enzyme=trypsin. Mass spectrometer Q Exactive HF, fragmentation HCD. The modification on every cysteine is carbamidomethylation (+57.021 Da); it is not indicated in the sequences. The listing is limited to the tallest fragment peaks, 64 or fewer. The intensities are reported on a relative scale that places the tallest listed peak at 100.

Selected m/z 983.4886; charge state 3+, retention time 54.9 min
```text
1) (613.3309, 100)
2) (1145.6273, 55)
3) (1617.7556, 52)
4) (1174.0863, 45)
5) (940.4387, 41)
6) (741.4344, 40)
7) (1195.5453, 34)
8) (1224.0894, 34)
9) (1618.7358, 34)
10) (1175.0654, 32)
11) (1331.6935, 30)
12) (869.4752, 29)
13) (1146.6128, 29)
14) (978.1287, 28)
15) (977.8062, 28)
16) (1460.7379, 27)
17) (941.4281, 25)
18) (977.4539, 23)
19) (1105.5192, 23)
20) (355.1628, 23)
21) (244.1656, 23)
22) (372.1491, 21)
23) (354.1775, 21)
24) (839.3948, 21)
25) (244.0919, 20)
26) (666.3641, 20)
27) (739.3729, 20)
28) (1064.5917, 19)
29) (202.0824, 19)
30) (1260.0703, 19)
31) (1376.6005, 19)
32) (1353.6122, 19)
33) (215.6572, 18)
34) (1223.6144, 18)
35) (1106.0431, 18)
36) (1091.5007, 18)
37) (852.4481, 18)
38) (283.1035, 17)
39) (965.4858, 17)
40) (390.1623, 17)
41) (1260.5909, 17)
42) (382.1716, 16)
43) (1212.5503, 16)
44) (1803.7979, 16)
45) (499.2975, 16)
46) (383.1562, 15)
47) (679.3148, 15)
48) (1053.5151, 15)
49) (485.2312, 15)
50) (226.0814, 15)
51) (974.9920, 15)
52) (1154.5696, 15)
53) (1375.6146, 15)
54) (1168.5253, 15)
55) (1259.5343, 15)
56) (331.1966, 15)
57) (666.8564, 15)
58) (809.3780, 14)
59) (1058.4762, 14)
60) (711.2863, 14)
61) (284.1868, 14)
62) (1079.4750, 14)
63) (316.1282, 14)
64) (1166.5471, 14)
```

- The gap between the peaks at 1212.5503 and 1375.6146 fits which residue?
  That is a gap of 163.0643, so it matches tyrosine (Y) (residue mass 163.0633).

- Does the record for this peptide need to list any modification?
  Negative.

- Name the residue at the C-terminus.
  K = lysine.

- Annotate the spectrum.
  * 244.17 = y2
* 331.20 = y3
* 613.33 = y6
* 741.43 = y7
* 869.48 = y8
* 1145.63 = y10
* 1331.69 = y11
* 666.36 = y11(2+)
* 1460.74 = y12
* 1174.09 = y20(2+)
* 1223.61 = y21(2+)
* 390.16 = b4
* 739.37 = b7
* 940.44 = b9
* 1212.55 = b12
* 1375.61 = b13
* 1617.76 = b15
* 809.38 = b15(2+)
* 1803.80 = b16
* 852.45 = y8-NH3
* 1053.52 = y18-NH3(2+)
* 372.15 = b4-H2O
* 485.23 = b5-H2O
* 1195.55 = b12-NH3
* 679.31 = b13-H2O(2+)
* 977.81 = precursor-NH3(3+)
* 202.08 = SN internal
* 316.13 = EW internal

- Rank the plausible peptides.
  SSQSIVHSNGNTYLEWYLQKPGQSPK (prob. 0.99)

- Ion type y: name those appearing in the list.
  y2, y3, y6, y7, y8, y10, y11, y12, y20 and y21.

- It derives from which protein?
  IgE L chain kappa (A0A0D5ZY64), residues 44 to 69; the same sequence is also encoded elsewhere (other genes: 3).